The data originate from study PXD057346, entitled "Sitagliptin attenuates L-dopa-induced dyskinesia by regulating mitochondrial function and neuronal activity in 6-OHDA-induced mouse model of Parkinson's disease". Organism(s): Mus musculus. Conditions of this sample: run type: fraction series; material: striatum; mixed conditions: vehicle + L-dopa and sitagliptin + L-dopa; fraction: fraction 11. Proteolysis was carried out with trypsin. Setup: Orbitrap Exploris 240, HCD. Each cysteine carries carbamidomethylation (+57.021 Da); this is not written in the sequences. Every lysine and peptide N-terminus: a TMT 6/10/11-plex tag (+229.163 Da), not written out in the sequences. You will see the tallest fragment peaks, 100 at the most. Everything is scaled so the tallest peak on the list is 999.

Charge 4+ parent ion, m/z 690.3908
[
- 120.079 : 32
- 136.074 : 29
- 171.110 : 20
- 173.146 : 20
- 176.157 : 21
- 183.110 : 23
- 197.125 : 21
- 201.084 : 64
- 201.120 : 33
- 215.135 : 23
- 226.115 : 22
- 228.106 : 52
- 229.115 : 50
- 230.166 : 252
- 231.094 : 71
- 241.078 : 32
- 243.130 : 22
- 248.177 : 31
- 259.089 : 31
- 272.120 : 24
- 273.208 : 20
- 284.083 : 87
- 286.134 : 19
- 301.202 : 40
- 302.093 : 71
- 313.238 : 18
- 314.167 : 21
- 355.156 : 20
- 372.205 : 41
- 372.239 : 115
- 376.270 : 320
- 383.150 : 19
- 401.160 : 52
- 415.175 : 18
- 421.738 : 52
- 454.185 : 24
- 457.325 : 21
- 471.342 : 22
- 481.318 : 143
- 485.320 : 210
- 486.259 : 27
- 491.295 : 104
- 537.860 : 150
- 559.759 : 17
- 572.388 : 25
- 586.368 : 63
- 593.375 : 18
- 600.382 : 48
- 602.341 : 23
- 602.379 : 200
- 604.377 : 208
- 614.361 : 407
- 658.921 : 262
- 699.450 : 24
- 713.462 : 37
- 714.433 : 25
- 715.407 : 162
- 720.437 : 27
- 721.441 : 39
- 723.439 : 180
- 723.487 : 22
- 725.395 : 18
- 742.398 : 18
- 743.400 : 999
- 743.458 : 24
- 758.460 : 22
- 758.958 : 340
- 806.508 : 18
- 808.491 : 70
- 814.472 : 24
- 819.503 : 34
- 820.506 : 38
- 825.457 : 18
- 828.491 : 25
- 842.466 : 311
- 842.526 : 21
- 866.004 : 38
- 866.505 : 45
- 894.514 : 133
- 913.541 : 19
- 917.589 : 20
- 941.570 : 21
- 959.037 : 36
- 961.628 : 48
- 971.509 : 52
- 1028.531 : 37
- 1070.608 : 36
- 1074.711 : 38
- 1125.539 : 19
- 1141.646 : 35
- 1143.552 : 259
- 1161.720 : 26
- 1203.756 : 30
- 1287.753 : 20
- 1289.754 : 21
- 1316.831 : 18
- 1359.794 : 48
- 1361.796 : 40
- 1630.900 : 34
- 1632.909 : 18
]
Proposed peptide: AALEEVEGDVAELELKLDK - 0.99
PTMs: only the fixed ones
Precursor mass error: -10.1 ppm
Explained intensity: 84%
Backbone bonds with an ion: 18 of 18
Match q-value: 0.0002
Neutral mass: 2757.534 Da
Order taken from the database: none
Identified fragments:
376.270  y1 +K
491.295  y2 +D
604.377  y3 +L
961.628  y4 +K
481.318  y4++
1074.711  y5 +L
537.860  y5++
1203.756  y6 +E
602.379  y6++
1316.831  y7 +L
658.921  y7++
723.439  y8++ +E
758.958  y9++ +A
808.491  y10++ +V
866.004  y11++ +D
894.514  y12++ +G
959.037  y13++ +E
301.202  b1 +A
372.239  b2 +A
485.320  b3 +L
614.361  b4 +E
743.400  b5 +E
842.466  b6 +V
971.509  b7 +E
1028.531  b8 +G
1143.552  b9 +D
586.368  y3-H2O
593.375  y6-H2O++
714.433  y8-H2O++
725.395  b5-H2O
1125.539  b9-H2O
273.208  a1
457.325  a3
715.407  a5
814.472  a6
171.110  internal VA
201.084  internal AE
201.120  internal EV-CO
215.135  internal LE-CO
229.115  internal EV
231.094  internal EE-CO
241.078  internal EE-H2O
243.130  internal LE
259.089  internal EE
272.120  internal GDV
284.083  internal EGD-H2O
286.134  internal VEG
302.093  internal EGD
314.167  internal ALE
401.160  internal VEGD
415.175  internal EVEG
471.342  internal LK
600.382  internal ELK
699.450  internal LKLD
713.462  internal LELK
230.166  whole tag
866.505  y11++ 13C